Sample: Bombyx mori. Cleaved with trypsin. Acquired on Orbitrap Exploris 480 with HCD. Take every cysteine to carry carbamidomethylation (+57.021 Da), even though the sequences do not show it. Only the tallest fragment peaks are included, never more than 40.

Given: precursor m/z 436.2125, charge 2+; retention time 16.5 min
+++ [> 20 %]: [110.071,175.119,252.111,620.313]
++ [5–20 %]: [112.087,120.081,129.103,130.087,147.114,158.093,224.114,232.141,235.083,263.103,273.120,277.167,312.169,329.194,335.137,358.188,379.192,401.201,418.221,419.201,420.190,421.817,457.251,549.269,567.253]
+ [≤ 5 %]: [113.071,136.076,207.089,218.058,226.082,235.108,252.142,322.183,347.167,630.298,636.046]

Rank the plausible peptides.
NHYQPGR 0.99

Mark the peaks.
- imm(H), 110.071
- imm(R-NH3), 112.087
- imm(Y), 136.076
- y1-NH3, 158.093
- y1, 175.119
- a2, 224.114
- y2, 232.141
- b2-NH3, 235.083
- b2, 252.111
- y3-NH3, 312.169
- y3, 329.194
- y6++, 379.192
- y4, 457.251
- y5, 620.313

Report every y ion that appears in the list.
y1, y2, y3, y4, y5 and y6.

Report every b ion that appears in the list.
b2.

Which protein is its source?
Mitochondrial-processing peptidase subunit beta (A0A8R2GE06), residues 211 to 217.

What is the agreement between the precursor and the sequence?
Calculated m/z 436.2121 implies an error of +0.9 ppm.